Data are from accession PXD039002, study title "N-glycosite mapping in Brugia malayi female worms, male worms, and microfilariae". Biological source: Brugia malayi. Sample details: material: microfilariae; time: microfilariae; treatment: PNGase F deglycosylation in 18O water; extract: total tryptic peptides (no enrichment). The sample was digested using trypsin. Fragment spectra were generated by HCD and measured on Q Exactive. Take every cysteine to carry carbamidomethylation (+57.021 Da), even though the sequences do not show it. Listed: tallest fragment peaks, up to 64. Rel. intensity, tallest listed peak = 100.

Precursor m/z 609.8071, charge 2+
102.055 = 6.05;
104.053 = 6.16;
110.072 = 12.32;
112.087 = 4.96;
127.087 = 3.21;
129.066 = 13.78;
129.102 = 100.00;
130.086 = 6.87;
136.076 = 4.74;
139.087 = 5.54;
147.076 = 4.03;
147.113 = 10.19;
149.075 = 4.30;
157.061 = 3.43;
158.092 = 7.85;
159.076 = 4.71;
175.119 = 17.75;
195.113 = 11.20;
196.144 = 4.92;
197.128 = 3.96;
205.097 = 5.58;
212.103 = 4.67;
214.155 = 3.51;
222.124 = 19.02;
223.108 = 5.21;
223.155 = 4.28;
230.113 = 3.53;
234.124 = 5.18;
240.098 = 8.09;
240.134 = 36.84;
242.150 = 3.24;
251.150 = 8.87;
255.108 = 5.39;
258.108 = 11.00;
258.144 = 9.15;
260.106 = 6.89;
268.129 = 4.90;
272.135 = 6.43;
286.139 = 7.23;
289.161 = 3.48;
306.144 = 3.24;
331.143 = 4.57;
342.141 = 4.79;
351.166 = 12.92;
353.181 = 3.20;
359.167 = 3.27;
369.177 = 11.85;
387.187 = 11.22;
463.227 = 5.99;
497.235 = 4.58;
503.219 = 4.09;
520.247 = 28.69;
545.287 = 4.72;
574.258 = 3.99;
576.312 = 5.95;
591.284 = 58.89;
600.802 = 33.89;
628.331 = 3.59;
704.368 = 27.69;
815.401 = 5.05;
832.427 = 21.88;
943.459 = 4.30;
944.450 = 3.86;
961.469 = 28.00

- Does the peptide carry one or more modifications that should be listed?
  No modifications to list.

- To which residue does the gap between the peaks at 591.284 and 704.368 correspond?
  The gap is 113.084, which matches leucine or isoleucine (L/I), residue mass 113.084.

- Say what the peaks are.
  102.055 a1, 112.087 immonium R-NH3, 129.066 int. AG, 158.092 y1-NH3, 175.119 y1, 214.155 int. QI-CO, 230.113 int. EQ-CO, 240.098 int. EQ-H2O, 240.134 b2-H2O, 242.150 int. QI, 258.108 int. EQ, 258.144 b2, 272.135 y2-NH3, 289.161 y2, 359.167 y3-NH3, 369.177 b3-H2O, 387.187 b3, 463.227 y4, 497.235 b4-H2O, 503.219 y5-NH3, 520.247 y5, 545.287 y10^2, 574.258 y6-NH3, 591.284 y6, 600.802 prec-H2O^2, 628.331 b5, 704.368 y7, 815.401 y8-NH3, 832.427 y8, 943.459 y9-H2O, 944.450 y9-NH3, 961.469 y9

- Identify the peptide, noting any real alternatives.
  EKEQIAGSSNR (confidence 99%)

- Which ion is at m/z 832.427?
  Ion y8 is the peak at m/z 832.427: the last 8 residues (QIAGSSNR), charge 1+.